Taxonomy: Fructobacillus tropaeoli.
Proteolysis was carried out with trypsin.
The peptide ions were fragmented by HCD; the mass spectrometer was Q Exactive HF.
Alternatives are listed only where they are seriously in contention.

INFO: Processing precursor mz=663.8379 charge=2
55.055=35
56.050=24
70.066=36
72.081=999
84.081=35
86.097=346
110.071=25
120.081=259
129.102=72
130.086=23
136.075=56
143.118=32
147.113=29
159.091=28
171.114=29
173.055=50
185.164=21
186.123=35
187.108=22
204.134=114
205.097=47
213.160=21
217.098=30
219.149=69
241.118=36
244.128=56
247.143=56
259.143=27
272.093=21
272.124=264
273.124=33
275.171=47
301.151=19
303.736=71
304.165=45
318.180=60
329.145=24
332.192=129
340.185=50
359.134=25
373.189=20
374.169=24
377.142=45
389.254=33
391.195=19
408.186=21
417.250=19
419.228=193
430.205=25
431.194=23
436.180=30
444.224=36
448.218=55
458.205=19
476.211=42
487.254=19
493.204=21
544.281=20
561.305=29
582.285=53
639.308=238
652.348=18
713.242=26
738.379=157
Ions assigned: 147.113: y(1), 204.134: y(2), 275.171: y(3), 332.192: y(4), 419.228: y(5), 582.285: y(6), 639.308: y(7), 738.379: y(8), 173.055: b(2), 272.124: b(3), 476.211: b(5), 129.102: y(1)-H2O, 130.086: y(1)-NH3, 186.123: y(2)-H2O, 187.108: y(2)-NH3, 458.205: b(5)-H2O, 244.128: a(3), 448.218: a(5), 143.118: int(GI-CO), 171.114: int(GI), 185.164: int(IV-CO), 205.097: int(FG), 213.160: int(IV), 219.149: int(VF-CO), 247.143: int(VF), 304.165: int(VFG), 318.180: int(FGI), 417.250: int(VFGI), 72.081: immonium V, 84.081: immonium K-NH3, 86.097: immonium L/I, 120.081: immonium F, 136.075: immonium Y
Shortlist:
1. GDVFGIVGYSGAGK [0.99]
Mass error: -0.2 ppm | Explained intensity: 81% | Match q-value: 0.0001 | Measured neutral mass: 1325.661 Da